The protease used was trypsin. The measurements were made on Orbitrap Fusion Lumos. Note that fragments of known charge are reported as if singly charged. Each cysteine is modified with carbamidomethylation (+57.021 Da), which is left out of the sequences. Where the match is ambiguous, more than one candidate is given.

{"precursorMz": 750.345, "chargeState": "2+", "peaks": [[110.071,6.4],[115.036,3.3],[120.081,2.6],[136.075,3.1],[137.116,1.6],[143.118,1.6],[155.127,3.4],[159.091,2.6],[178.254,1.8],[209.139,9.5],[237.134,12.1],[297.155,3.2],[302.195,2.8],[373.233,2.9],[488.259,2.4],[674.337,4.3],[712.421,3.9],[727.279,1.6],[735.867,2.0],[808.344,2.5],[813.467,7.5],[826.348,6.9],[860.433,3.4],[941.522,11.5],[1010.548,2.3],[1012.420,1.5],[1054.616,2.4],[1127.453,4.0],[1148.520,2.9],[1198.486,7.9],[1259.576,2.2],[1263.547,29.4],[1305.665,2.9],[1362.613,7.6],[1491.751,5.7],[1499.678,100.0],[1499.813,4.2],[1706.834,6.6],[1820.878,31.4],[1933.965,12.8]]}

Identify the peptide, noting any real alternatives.
HVDCQSVWDAFK[Label:13C(6)15N(2)]
Confidence in the match: very high, 99%
Other contenders: none in contention

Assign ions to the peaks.
imm(H) (110.07), imm(F) (120.08), y1-H2O (137.12), y1 (155.13), imm(W) (159.09), a2 (209.14), b2 (237.13), y2 (302.20), y3 (373.23), y4 (488.26), y5 (674.34), b6 (727.28), b7-H2O (808.34), b7 (826.35), y7 (860.43), b8 (1012.42), b9 (1127.45), y9 (1148.52), b10 (1198.49), y10 (1263.55), y11 (1362.61), p (1499.68)

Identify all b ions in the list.
b2, b6, b7, b8, b9 and b10.

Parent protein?
ADP-ribosyl cyclase/cyclic ADP-ribose hydrolase 1 (CD38, P28907), residues 79 to 90.